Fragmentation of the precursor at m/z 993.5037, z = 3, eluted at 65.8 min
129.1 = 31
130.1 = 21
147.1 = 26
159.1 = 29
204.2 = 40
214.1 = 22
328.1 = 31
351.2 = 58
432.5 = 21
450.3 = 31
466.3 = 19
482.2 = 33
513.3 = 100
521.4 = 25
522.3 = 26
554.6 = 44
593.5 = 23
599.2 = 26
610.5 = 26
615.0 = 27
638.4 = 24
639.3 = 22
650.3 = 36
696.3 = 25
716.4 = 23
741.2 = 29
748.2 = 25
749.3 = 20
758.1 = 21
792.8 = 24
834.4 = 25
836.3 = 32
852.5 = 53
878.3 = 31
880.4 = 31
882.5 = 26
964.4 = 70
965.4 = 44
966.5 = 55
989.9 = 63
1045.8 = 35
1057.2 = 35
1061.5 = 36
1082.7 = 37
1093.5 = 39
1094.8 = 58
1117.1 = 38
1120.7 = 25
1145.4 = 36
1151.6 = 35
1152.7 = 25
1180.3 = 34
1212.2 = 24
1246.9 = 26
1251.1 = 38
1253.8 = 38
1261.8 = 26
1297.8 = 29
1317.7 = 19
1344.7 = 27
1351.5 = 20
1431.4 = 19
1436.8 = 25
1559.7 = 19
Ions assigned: 964.4: y_10, 351.2: y_3, 965.4: y_10 isotope, 554.6: b_6, 204.2: y_2, 650.3: b_13++ or b_7-H2O, 1151.6: b_12, 450.3: y_4, 129.1: b_2, 1261.8: y_25++, 147.1: y_1, 1152.7: b_12 isotope, 521.4: y_5, 214.1: a_3, 432.5: y_4-H2O, 1351.5: y_14
Best hit: AGISQPNKANIGFTNNTSAQGDSLAAVFGK (very high)
Theoretical neutral mass: 2977.4894 Da; Cleavages seen: 11 of 29; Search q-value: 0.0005; Observed mass: 2977.489 Da

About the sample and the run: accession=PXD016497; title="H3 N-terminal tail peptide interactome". This sample is of Xenopus laevis origin. Conditions of this sample: material: egg extract; extract: biotinylated H3.3 N-terminal tail peptide pull-down, streptavidin beads. Protease: trypsin. Acquisition details: instrument Orbitrap Fusion, fragmentation HCD. The fragment scans are low resolution (about ±0.5 m/z).